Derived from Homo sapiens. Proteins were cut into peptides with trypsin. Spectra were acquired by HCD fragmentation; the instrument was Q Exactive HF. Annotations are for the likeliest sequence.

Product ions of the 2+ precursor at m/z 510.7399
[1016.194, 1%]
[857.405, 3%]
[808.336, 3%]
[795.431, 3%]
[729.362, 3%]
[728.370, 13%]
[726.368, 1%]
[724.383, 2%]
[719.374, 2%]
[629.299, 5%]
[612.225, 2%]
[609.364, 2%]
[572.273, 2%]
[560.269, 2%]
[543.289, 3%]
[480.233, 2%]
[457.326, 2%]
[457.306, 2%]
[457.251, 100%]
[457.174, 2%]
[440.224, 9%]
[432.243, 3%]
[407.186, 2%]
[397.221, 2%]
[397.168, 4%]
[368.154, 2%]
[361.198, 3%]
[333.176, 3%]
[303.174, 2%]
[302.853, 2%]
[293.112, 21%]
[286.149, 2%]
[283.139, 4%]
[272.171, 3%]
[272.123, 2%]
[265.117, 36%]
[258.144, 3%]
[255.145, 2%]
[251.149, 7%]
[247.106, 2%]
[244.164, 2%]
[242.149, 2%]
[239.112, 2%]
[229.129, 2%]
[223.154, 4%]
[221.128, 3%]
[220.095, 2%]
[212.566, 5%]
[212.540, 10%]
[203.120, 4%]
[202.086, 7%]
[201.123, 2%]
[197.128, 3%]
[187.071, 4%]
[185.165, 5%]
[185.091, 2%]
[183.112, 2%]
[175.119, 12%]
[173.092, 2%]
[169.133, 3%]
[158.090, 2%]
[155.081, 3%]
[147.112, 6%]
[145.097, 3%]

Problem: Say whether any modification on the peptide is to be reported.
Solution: Modifications to report: none.

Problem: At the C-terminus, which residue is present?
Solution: Arginine [R].

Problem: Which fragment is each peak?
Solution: 155.081 (PG internal); 158.090 (y1-NH3); 175.119 (y1); 229.129 (y4 2+); 265.117 (a2); 272.123 (VGD internal); 283.139 (PGQ internal); 286.149 (y2-NH3); 293.112 (b2); 303.174 (y2); 440.224 (y4-NH3); 457.251 (y4); 572.273 (y5); 629.299 (y6); 728.370 (y7); 857.405 (y8)

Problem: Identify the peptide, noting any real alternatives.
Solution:
1. YEVGDPGQR - almost certain

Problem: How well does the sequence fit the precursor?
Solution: -1.9 ppm, based on a calculated m/z of 510.7409.

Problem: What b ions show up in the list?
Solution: b2.

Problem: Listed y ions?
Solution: y1, y2, y4, y5, y6, y7 and y8.

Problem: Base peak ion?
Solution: It is y4 at m/z 457.251: the last 4 residues (PGQR), charge 1+.